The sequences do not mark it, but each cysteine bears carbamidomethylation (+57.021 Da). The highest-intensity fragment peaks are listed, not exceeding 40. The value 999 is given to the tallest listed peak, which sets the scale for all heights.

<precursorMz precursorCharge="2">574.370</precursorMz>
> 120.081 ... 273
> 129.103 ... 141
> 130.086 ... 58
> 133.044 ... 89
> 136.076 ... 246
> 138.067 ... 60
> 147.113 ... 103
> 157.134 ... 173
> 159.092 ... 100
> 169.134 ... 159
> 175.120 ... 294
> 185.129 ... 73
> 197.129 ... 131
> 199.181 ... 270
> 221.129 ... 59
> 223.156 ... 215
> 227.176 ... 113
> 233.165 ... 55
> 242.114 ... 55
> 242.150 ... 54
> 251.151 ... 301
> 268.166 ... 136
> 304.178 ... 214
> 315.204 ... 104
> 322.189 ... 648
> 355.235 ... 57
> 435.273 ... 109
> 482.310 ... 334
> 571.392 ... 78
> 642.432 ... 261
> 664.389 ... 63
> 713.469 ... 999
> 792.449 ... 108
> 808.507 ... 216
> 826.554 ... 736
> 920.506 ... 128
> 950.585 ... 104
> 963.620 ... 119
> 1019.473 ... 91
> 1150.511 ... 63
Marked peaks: 175.120 -> y1, 571.392 -> y5, 642.432 -> y6, 713.469 -> y7, 826.554 -> y8, 963.620 -> y9, 482.310 -> y9 2+, 185.129 -> b2, 322.189 -> b3, 435.273 -> b4, 304.178 -> b3-H2O, 157.134 -> a2, 199.181 -> int(LL-CO), 223.156 -> int(LH-CO), 227.176 -> int(LL), 242.150 -> int(AAV), 251.151 -> int(LH), 355.235 -> int(LAAV)
Call: ALHLAAVLLAR
Confidence: confident, 99%
Modifications: none
Calculated mass: 1146.7237 Da
Explained intensity: 66%
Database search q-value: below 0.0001
Residues the ladder does not order: A1-L2, V7-A10

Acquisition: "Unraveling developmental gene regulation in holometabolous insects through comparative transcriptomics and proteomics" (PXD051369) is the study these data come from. Source organism: Bombyx mori. Protein digestion was performed with trypsin. MS2 spectra: HCD, acquired on Orbitrap Exploris 480.